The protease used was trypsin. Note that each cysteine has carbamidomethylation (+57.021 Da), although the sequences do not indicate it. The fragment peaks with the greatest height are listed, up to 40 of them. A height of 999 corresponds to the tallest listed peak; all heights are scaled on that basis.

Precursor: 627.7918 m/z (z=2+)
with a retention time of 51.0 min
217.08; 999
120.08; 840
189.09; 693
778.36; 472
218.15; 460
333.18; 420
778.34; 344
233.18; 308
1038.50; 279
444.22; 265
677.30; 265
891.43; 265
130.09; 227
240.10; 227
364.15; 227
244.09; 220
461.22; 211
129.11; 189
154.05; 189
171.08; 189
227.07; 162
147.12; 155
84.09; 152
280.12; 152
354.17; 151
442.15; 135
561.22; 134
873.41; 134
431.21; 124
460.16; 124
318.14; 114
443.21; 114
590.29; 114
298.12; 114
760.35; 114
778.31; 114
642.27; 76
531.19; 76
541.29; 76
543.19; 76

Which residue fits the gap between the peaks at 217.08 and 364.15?
Spacing 147.07 -> phenylalanine (F), residue mass 147.07.

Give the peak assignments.
217.08 b2, 120.08 imm. F, 189.09 a2, 778.36 y7, 218.15 y2, 333.18 y3, 1038.50 y9, 444.22 y4-NH3, 677.30 y6, 891.43 y8, 364.15 b3, 244.09 internal-QD, 431.21 internal-LTSE, 760.35 y7-H2O

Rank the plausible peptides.
1) SEFLTSEQDAK (near certain, 99%)